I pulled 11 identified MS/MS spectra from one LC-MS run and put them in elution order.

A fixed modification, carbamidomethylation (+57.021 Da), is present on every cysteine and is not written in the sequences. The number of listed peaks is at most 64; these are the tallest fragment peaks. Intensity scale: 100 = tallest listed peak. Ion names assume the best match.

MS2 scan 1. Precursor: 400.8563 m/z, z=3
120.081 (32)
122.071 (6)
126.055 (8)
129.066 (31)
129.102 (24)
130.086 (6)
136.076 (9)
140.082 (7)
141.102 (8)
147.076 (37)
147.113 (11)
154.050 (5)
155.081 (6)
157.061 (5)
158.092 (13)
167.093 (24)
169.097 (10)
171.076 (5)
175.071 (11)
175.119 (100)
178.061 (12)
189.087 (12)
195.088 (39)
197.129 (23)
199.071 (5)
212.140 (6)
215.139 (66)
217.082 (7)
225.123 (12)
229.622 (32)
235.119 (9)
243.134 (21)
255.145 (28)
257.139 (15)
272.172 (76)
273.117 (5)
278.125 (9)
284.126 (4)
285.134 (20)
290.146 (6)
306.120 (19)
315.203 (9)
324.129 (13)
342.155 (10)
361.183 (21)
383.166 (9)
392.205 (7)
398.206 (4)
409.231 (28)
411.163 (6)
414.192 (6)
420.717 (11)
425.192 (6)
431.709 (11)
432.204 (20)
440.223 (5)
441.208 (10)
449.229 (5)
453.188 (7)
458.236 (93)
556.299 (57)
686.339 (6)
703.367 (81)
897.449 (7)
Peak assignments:
y1 175.119
y2 272.172
y3 409.231
y4 556.299
y5 703.367
y6^2 420.717
y7 897.449
y7^2 449.229
b2 175.071
y1-17 158.092
y2-17 255.145
y3-17 392.205
y5-17 686.339
b2-18 157.061
a2 147.076
int GH-28 167.093
int SE-28 189.087
int GH 195.088
int SE-18 199.071
int SE 217.082
int HP 235.119
int HF-28 257.139
int HF 285.134
int EGH-18 306.120
int EGH 324.129
int GHF 342.155
int SEGH 411.163
int HFF 432.204
immonium F 120.081
Match: SSEGHFFHPR
Match confidence: almost certain, 99%
Mass error: -0.1 ppm
Matched intensity: 58%
Cleavages seen: 8 of 9
Order not fixed by the main ion series: none

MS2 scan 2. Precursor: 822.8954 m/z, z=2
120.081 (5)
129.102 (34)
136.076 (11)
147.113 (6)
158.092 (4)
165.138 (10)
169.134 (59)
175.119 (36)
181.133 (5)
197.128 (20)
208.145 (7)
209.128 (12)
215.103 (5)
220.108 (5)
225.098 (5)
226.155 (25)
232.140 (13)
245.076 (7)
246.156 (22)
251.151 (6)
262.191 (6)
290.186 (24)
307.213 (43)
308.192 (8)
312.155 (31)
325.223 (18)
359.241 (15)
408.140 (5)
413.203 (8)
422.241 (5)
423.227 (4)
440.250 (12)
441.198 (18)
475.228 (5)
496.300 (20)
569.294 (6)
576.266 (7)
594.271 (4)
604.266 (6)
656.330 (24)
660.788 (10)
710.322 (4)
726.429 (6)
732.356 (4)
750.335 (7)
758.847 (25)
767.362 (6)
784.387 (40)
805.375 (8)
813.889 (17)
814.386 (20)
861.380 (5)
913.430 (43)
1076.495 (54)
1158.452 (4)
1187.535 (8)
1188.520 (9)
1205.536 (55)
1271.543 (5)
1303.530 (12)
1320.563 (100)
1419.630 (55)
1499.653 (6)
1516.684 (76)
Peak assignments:
y1 175.119
y2 246.156
y3 359.241
y4 496.300
y5 656.330
y6 784.387
y7 913.430
y8 1076.495
y9 1205.536
y10 1320.563
y10^2 660.788
y11 1419.630
y11^2 710.322
y12 1516.684
y12^2 758.847
b2 226.155
b3 325.223
b4 440.250
b5 569.294
b6 732.356
y1-17 158.092
y6-17 767.362
y9-18 1187.535
y9-17 1188.520
y9-18^2 594.271
y10-17 1303.530
y12-17 1499.653
y12-17^2 750.335
b2-18 208.145
b2-17 209.128
b3-18 307.213
b4-18 422.241
b4-17 423.227
precursor-18^2 813.889
precursor-17^2 814.386
int PV-28 169.134
int PV 197.128
int VD 215.103
int DE 245.076
int HL 251.151
int PVD 312.155
int DEY 408.140
int PVDE 441.198
int PVDEY 604.266
immonium Y 136.076
Match: KPVDEYEQCHLAR
Match confidence: almost certain, 99%
Mass error: +2.2 ppm
Matched intensity: 85%
Cleavages seen: 12 of 12
Order not fixed by the main ion series: none

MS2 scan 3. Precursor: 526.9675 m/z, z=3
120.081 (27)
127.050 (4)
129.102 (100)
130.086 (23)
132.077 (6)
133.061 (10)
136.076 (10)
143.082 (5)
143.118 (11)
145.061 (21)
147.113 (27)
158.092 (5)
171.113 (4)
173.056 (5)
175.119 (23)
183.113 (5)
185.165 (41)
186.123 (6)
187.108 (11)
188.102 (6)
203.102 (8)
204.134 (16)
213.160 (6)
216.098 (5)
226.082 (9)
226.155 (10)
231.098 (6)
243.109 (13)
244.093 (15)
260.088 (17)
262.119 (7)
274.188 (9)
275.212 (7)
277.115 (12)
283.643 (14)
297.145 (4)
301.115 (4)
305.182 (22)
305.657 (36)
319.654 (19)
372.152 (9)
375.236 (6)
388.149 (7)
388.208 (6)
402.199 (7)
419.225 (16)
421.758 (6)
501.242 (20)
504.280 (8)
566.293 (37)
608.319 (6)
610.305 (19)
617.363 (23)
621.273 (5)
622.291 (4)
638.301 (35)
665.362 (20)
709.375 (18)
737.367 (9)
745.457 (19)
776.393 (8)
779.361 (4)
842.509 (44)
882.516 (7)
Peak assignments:
y1 147.113
y7 745.457
y8 882.516
b2 213.160
y1-18 129.102
y1-17 130.086
b5-18 566.293
a2 185.165
Match: LVNQELHGQTALKK
Match confidence: highly likely, 90%
Mass error: -5.2 ppm
Matched intensity: 28%
Cleavages seen: 4 of 13
Order not fixed by the main ion series: L1-V2, N3-L6, G8-K13

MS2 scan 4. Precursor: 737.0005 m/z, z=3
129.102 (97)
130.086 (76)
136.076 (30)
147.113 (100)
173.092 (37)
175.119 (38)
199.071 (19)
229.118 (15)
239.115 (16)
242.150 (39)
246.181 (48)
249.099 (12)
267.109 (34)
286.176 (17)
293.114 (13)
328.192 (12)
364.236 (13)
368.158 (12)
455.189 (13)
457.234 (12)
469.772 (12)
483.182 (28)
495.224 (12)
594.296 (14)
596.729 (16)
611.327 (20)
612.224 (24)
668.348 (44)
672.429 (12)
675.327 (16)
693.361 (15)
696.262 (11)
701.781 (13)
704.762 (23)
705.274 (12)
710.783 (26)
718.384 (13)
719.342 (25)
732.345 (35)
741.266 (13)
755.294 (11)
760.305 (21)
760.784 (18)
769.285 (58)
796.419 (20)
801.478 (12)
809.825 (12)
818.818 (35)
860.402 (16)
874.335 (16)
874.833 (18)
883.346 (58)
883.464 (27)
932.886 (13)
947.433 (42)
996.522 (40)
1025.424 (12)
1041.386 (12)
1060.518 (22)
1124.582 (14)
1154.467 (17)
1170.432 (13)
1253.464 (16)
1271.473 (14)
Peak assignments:
y1 147.113
y2 246.181
y6 672.429
y7 801.478
y8^2 469.772
b4 483.182
b5 612.224
b6 741.266
b9 1041.386
b10 1170.432
b11 1271.473
b12^2 704.762
b13^2 769.285
b14^2 818.818
b15^2 883.346
b16^2 932.886
y1-18 129.102
y1-17 130.086
b2-18 199.071
b11-18 1253.464
b12-17^2 696.262
b13-17^2 760.784
b14-18^2 809.825
b15-18^2 874.335
b15-17^2 874.833
a4 455.189
int EV 229.118
int TH 239.115
int EH-18 249.099
int EH 267.109
int TEH 368.158
Match: DTEHEEGNEETHEVEVVVK
Match confidence: almost certain, 99%
Mass error: -1.0 ppm
Matched intensity: 55%
Cleavages seen: 13 of 18
Order not fixed by the main ion series: D1-H4, G7-E9
Further peaks fit a co-eluting peptide: TALQLSQGPAGQM[+15.9949]R, charge 2, m/z 737.38; its peaks: b2 173.092, y1 175.119, b3 286.176, y6 675.327, y7 732.345, y8 860.402, y9 947.433, y10 1060.518

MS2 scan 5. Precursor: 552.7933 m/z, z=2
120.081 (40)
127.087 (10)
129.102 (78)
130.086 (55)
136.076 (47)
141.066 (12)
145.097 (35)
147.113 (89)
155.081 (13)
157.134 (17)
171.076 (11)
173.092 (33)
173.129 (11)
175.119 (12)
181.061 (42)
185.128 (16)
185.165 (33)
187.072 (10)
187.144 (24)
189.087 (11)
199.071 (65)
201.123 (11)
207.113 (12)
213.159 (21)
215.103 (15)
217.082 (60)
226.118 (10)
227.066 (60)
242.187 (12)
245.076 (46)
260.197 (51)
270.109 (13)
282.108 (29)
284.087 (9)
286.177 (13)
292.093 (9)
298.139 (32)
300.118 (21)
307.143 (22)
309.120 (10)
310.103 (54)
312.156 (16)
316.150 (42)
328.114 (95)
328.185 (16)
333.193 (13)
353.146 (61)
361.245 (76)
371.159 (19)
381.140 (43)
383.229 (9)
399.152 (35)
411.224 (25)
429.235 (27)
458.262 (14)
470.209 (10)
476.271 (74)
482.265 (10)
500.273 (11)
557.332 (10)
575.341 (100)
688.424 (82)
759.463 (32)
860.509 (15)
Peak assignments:
y1 147.113
y2 260.197
y3 361.245
y4 476.271
y5 575.341
y6 688.424
y7 759.463
y8 860.509
b2 245.076
y1-18 129.102
y1-17 130.086
y2-18 242.187
y4-18 458.262
y5-18 557.332
b2-18 227.066
b3-18 328.114
b4-18 399.152
a2 217.082
int TA-28 145.097
int TA-18 155.081
int AL-28 157.134
int TA 173.092
int AL 185.128
int LV-28 185.165
int LV 213.159
int VD 215.103
int TAL 286.177
int VDT-18 298.139
int VDT 316.150
int LVD 328.185
int LVDT 429.235
Match: EDTALVDTLK
Match confidence: almost certain, 99%
Mass error: +0.9 ppm
Matched intensity: 64%
Cleavages seen: 8 of 9
Order not fixed by the main ion series: E1-D2

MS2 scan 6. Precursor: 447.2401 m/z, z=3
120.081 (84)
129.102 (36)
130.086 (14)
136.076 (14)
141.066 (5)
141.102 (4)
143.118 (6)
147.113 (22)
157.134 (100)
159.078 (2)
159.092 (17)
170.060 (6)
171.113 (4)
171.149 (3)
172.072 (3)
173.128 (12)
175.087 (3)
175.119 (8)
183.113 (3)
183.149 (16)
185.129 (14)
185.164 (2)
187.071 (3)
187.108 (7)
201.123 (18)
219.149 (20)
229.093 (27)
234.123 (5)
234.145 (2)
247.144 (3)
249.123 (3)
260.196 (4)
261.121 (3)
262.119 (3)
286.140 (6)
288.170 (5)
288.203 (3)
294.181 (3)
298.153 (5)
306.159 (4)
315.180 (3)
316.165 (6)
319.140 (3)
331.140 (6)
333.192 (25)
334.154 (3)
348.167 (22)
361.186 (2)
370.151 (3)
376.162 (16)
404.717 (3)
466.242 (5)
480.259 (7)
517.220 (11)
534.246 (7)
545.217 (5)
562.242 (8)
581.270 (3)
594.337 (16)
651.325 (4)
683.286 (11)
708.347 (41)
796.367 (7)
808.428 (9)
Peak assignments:
y1 147.113
y2 234.145
y5 594.337
y7 808.428
y7^2 404.717
b2 247.144
y1-18 129.102
y1-17 130.086
a2 219.149
int VAD 286.140
immonium F 120.081
Match: FVADVVDFRGSK
Match confidence: highly likely, 90%
Mass error: +3.9 ppm
Matched intensity: 30%
Cleavages seen: 5 of 11
Order not fixed by the main ion series: F1-V2, A3-V5, V6-D7, F8-G10

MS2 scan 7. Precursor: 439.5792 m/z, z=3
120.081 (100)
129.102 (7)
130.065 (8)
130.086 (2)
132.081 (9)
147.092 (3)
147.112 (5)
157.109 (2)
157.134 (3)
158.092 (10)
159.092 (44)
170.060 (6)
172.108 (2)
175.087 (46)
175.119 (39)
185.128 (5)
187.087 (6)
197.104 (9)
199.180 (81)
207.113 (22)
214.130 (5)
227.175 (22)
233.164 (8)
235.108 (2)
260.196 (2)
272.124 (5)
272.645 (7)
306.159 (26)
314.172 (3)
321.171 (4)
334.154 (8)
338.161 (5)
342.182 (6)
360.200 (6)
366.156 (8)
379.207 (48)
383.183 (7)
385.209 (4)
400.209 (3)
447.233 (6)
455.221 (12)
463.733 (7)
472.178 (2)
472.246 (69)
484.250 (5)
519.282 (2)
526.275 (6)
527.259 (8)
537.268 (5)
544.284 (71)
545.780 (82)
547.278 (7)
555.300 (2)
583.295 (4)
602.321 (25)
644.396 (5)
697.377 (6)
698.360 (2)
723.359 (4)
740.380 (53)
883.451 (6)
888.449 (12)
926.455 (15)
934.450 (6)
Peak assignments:
y1 175.119
y4 360.200
y5 447.233
y6 544.284
y6^2 272.645
y8^2 379.207
y9^2 472.246
y10^2 545.780
y11^2 602.321
b2 227.175
y1-18 157.109
y1-17 158.092
y6-18 526.275
y6-17 527.259
y7-17^2 342.182
y8-17 740.380
y9-17 926.455
y9-17^2 463.733
y10-17^2 537.268
a2 199.180
int GR 214.130
int FW-28 306.159
int FW 334.154
int WGR 400.209
int FWGR 547.278
immonium F 120.081
immonium W 159.092
Match: LLFWGRPSGGAR
Match confidence: almost certain, 99%
Mass error: +0.6 ppm
Matched intensity: 75%
Cleavages seen: 8 of 11
Order not fixed by the main ion series: G5-R6, G9-A11

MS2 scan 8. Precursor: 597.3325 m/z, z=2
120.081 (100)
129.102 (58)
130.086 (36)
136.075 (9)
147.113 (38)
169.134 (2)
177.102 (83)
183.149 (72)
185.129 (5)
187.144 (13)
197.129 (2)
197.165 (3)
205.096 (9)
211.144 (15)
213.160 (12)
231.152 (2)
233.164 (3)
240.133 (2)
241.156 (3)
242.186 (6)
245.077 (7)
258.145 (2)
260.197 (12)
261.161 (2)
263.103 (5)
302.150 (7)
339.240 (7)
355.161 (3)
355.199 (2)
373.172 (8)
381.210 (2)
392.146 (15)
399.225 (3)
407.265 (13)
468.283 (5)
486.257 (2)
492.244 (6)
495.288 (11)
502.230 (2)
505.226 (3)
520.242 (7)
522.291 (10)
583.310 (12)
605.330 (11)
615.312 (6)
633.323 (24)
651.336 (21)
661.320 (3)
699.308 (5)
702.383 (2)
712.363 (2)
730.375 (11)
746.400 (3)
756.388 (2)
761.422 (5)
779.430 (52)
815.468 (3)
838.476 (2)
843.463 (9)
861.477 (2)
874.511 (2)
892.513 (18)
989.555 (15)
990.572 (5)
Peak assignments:
y1 147.113
y2 260.197
y3 407.265
y4 522.291
y5 651.336
y6 779.430
y7 892.513
y8^2 495.288
b2 205.096
b3 302.150
y1-18 129.102
y1-17 130.086
y2-18 242.186
y5-18 633.323
y6-18 761.422
y6-18^2 381.210
y7-18 874.511
a2 177.102
int PI-28 183.149
int PI 211.144
int FL-28 233.164
int KE-18 240.133
int ED 245.077
int KE 258.145
int FL 261.161
int DF 263.103
int PIK 339.240
int KED-18 355.161
int KED 373.172
int EDF 392.146
int PIKE 468.283
int IKED 486.257
int EDFL 505.226
int KEDF 520.242
int PIKED 583.310
int PIKEDF 730.375
immonium F 120.081
Match: GFPIKEDFLK
Match confidence: almost certain, 99%
Mass error: +1.0 ppm
Matched intensity: 84%
Cleavages seen: 8 of 9
Order not fixed by the main ion series: G1-F2

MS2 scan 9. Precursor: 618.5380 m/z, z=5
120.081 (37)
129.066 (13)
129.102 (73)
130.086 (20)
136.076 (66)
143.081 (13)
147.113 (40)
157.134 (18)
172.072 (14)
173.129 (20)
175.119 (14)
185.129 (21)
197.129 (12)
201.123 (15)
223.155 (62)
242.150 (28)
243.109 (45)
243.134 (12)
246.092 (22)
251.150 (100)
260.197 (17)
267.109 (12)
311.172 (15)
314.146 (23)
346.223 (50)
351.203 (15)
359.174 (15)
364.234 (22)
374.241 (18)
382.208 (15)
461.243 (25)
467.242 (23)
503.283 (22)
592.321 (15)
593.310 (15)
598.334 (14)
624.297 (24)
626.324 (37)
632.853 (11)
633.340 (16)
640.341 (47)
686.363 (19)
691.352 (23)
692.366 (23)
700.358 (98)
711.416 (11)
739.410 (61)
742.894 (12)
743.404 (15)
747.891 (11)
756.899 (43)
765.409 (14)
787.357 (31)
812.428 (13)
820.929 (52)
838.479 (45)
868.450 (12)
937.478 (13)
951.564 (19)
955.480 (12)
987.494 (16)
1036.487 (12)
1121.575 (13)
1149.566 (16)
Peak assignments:
y1 147.113
y2 260.197
y3 374.241
y4 503.283
y5 640.341
y6 739.410
y7 838.479
y8 951.564
y12^2 632.853
b2 251.150
b3 364.234
b10^2 592.321
b12^2 700.358
b12^3 467.242
b13^2 756.899
b14^2 820.929
y1-18 129.102
y1-17 130.086
b3-18 346.223
b12-18^2 691.352
b13-18^2 747.891
a2 223.155
int AG 129.066
int AA 143.081
int LA-28 157.134
int GN 172.072
int TV-28 173.129
int LA 185.129
int TV 201.123
int LQ 242.150
int AGN 243.109
int EL 243.134
int HE 267.109
int AAGN 314.146
Match: HLLHTVNRPDSELQLAAGNALVVHENLK
Match confidence: almost certain, 99%
Mass error: -1.3 ppm
Matched intensity: 66%
Cleavages seen: 15 of 27
Order not fixed by the main ion series: H1-L2, H4-D10, S11-E12, L15-A16, A17-A20

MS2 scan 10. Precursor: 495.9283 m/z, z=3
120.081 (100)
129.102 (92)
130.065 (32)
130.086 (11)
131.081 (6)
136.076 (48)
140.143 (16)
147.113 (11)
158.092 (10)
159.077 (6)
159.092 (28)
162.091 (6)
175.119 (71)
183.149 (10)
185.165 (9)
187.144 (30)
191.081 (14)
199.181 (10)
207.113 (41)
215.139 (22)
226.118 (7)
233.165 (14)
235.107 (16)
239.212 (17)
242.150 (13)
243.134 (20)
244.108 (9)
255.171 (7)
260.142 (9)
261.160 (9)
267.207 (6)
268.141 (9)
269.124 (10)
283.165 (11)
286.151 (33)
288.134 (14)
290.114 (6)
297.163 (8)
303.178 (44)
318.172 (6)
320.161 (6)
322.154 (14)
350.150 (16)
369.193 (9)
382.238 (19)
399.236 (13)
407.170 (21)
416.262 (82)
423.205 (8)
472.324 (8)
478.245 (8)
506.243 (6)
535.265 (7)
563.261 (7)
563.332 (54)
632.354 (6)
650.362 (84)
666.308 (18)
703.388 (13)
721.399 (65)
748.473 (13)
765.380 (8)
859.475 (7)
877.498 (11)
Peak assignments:
y1 175.119
y2 303.178
y3 416.262
y4 563.332
y5 650.362
y6 721.399
y8 877.498
b2 260.142
b3 423.205
b5 666.308
b6 765.380
y1-17 158.092
y2-17 286.151
y3-17 399.236
y5-18 632.354
y6-18 703.388
y8-18 859.475
int AS-28 131.081
int AS 159.077
int SF-28 207.113
int FL-28 233.165
int SF 235.107
int LQ 242.150
int WG 244.108
int FL 261.160
int YW-28 322.154
int YW 350.150
int YWG 407.170
int KYW 478.245
int YWGV 506.243
int KYWG 535.265
immonium F 120.081
immonium Y 136.076
immonium W 159.092
Match: MKYWGVASFLQR
Match confidence: almost certain, 98%
Mass error: +2.2 ppm
Matched intensity: 67%
Cleavages seen: 10 of 11
Order not fixed by the main ion series: M1-K2

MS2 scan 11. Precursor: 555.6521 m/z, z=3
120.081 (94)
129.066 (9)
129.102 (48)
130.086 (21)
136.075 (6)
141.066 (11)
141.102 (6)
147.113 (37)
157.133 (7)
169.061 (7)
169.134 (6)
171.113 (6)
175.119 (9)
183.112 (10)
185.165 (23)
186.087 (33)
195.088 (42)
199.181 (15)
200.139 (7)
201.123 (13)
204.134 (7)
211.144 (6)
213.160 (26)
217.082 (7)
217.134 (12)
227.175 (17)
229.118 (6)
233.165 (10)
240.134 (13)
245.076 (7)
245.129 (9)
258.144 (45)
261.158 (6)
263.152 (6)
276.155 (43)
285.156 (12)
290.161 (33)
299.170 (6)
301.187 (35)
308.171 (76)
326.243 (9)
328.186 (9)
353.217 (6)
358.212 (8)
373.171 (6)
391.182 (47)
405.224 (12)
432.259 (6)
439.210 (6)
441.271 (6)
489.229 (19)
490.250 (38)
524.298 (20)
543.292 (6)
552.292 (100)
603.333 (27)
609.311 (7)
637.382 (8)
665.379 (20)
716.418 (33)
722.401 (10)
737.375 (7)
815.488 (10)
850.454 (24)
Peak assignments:
y1 147.113
y2 276.155
y3 391.182
y4 490.250
y5 603.333
y6 716.418
y7 815.488
b2 195.088
b3 308.171
b4 405.224
b5 552.292
b6 665.379
b7 722.401
b8 850.454
y1-18 129.102
y1-17 130.086
y2-18 258.144
y3-18 373.171
b3-18 290.161
a5 524.298
a6 637.382
int GI 171.113
int VL-28 185.165
int GQ 186.087
int LL-28 199.181
int IP 211.144
int VL 213.160
int DE-28 217.082
int PF-28 217.134
int LL 227.175
int FL-28 233.165
int DE 245.076
int PF 245.129
int FL 261.158
int GQV 285.156
int LGQ 299.170
int VLL 326.243
int LVD 328.186
int IPF 358.212
int LLVD 441.271
int PFLGQ 543.292
immonium F 120.081
Match: HGIPFLGQVLLVDEK
Match confidence: almost certain, 99%
Mass error: +2.8 ppm
Matched intensity: 83%
Cleavages seen: 13 of 14
Order not fixed by the main ion series: H1-G2

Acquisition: Digestion: trypsin. Instrument used: Q Exactive.